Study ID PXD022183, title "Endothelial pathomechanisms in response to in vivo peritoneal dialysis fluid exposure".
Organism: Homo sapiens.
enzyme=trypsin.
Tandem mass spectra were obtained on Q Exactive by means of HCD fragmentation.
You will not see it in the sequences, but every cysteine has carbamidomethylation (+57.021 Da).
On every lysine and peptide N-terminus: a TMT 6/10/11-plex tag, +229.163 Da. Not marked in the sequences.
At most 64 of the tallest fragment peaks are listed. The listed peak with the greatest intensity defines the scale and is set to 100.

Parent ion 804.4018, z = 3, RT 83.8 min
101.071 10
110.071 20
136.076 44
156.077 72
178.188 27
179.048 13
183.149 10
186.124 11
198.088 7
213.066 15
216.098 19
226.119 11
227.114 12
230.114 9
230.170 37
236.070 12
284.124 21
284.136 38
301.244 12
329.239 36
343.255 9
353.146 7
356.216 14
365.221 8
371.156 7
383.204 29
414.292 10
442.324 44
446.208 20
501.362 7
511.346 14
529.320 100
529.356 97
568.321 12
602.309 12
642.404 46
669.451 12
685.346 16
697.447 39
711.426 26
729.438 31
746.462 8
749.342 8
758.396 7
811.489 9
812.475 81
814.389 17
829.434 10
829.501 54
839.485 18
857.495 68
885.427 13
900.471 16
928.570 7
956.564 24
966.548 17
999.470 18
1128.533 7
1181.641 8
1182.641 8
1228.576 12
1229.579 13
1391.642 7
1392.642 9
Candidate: IADISQVYTQNAEM[+15.9949]RPLGC
How sure: firm, 98%
Elemental formula: C99[13C]4H168N27[15N]O34S2; Monoisotopic mass: 2410.1824 Da; Precursor error: +0.5 ppm; Backbone bonds with an ion: 12 of 18; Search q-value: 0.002; Source protein: Proteasome subunit alpha type-6 (PSMA6, P60900); Residues: 118-136; Taxon: Homo sapiens; Measured neutral mass: 2410.184 Da; Cleavage: one end was not made by the enzyme; Order not shown by the fragments: Y8-E13, P16-L17
Peak annotations: immonium Q at 101.071, immonium Y at 136.076, y1 at 179.048, cleaved tag at 230.170, y2 at 236.070, b1 at 343.255, b2 at 414.292, y4 at 446.208, b3 at 529.320, y5 at 602.309, b4 at 642.404, y6-CH4SO at 685.346, b5-H2O at 711.426, b5 at 729.438, y6 at 749.342, y7-CH4SO at 814.389, a6 at 829.501, b6-H2O at 839.485, b6 at 857.495, y8-CH4SO at 885.427, a7 at 928.570, b7 at 956.564, y9-CH4SO at 999.470, y11-CH4SO at 1228.576, y11-CH4SO isotope at 1229.579, y12-CH4SO at 1391.642, y12-CH4SO isotope at 1392.642